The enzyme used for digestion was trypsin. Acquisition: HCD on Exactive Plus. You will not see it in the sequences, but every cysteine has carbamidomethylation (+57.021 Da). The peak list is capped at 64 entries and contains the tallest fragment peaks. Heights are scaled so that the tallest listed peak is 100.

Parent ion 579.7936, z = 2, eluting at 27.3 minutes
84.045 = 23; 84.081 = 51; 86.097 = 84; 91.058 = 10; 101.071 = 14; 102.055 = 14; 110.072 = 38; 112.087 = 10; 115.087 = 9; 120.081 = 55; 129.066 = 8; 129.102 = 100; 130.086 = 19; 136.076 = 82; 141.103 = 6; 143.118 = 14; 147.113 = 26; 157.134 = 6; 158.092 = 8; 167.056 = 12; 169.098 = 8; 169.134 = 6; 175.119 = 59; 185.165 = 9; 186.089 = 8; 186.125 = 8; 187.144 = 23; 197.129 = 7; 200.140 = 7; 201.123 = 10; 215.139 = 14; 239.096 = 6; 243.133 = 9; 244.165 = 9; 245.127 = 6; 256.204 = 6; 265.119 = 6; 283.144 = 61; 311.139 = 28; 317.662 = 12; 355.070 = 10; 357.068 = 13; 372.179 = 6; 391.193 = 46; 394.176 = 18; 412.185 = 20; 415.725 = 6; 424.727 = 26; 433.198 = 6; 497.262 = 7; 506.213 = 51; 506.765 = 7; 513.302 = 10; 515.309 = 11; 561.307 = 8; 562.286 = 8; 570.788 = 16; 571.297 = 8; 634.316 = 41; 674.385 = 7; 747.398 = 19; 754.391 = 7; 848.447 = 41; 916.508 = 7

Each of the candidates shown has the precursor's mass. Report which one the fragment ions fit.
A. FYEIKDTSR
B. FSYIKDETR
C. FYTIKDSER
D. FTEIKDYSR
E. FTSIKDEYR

Answer C: FYTIKDSER.

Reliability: firm, 99%
Ion assignments:
- immonium E-H2O, 84.045
- immonium K-NH3, 84.081
- immonium L/I, 86.097
- immonium E, 102.055
- immonium R-NH3, 112.087
- immonium F, 120.081
- immonium Y, 136.076
- y_1-NH3, 158.092
- y_1, 175.119
- TI-CO internal, 187.144
- TI-H2O internal, 197.129
- TI internal, 215.139
- YT internal, 265.119
- a_2, 283.144
- b_2, 311.139
- y_5²⁺, 317.662
- y_3, 391.193
- b_3-H2O, 394.176
- b_3, 412.185
- y_7-H2O²⁺, 415.725
- y_7²⁺, 424.727
- prec-H2O²⁺, 570.788
- y_5, 634.316
- y_6, 747.398
- y_7, 848.447